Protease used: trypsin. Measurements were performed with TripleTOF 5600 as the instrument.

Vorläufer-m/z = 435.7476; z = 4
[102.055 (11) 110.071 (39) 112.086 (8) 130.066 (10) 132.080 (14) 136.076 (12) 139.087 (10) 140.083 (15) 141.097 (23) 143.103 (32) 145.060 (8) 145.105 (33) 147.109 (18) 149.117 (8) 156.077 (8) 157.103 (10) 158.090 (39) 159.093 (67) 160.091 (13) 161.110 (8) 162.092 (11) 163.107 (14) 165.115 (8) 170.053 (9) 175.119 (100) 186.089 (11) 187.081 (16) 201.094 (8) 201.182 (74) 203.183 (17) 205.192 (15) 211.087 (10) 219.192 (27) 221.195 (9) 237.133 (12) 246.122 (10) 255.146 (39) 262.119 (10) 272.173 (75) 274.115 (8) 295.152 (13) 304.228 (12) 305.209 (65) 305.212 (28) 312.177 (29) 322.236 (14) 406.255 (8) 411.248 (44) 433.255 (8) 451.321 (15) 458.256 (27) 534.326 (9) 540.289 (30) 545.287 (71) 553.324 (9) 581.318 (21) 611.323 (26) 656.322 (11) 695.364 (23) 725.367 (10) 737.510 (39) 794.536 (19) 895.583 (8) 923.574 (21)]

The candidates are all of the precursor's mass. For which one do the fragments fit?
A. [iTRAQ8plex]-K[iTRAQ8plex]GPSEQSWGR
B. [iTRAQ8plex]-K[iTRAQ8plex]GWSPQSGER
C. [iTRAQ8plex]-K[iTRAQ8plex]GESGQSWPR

Answer: C
Series b and y, matched ions: 3 for A, 4 for B and 8 for C.

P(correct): 99%
Peak assignments: 102.055 E immonium | 112.086 R-NH3 immonium | 158.090 y1-NH3 | 159.093 W immonium | 175.119 y1 | 255.146 y2-NH3 | 272.173 y2 | 305.212 tag ion | 458.256 y3 | 534.326 b5^2 | 545.287 y4 | 656.322 y5-NH3 | 737.510 b1 | 794.536 b2 | 895.583 a3 | 923.574 b3